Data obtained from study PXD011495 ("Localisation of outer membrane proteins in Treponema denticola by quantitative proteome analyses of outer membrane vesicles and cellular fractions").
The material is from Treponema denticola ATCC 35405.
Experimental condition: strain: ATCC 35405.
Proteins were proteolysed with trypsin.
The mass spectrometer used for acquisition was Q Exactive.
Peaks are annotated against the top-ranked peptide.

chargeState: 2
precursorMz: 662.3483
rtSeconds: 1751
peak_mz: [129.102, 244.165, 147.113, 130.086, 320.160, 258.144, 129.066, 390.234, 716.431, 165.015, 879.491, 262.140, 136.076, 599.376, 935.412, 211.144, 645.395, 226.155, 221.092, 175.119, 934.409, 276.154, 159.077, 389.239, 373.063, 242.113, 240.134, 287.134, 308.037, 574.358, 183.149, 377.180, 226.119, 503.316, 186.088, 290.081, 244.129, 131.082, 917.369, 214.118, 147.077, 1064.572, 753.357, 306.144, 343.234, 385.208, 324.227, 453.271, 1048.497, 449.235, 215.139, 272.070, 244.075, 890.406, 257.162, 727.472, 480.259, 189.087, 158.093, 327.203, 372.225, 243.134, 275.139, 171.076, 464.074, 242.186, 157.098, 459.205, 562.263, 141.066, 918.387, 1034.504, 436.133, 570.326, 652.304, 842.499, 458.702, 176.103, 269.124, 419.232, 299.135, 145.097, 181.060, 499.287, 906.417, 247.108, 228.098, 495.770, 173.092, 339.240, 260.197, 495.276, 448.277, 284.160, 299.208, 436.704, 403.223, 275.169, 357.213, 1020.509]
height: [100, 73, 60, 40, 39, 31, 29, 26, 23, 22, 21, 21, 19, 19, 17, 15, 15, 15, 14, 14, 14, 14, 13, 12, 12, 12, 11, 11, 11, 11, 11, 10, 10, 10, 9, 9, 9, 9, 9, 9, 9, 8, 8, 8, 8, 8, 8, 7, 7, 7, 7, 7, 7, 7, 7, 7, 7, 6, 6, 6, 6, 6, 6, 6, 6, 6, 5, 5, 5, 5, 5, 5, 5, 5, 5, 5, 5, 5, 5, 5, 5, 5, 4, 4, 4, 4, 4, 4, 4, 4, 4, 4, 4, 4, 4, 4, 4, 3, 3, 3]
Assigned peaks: 147.113 y1 +K | 262.140 y2 +D | 390.234 y3 +K | 503.316 y4 +I | 574.358 y5 +A | 645.395 y6 +A | 716.431 y7 +A | 879.491 y8 +Y | 1064.572 y10 +GQ | 159.077 b2 +AS | 129.102 y1-H2O | 130.086 y1-NH3 | 244.129 y2-H2O | 372.225 y3-H2O | 495.276 y9-H2O++ | 495.770 y9-NH3++ | 141.066 b2-H2O | 242.113 b3-H2O | 299.135 b4-H2O | 131.082 a2 | 214.118 int. AAA | 269.124 int. TGQ-H2O | 287.134 int. TGQ | 306.144 int. YAA | 327.203 int. AAAI | 357.213 int. IKD | 377.180 int. YAAA | 136.076 imm. Y
Best candidate: ASTGQYAAAIKDK
Confidence: 0.99
Formula: C57H94N16O20
Matched intensity: 41%
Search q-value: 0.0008
Protein's organism: Treponema denticola
Neutral mass: 1322.682 Da
Order not fixed by the main ion series: A1-S2, G4-Q5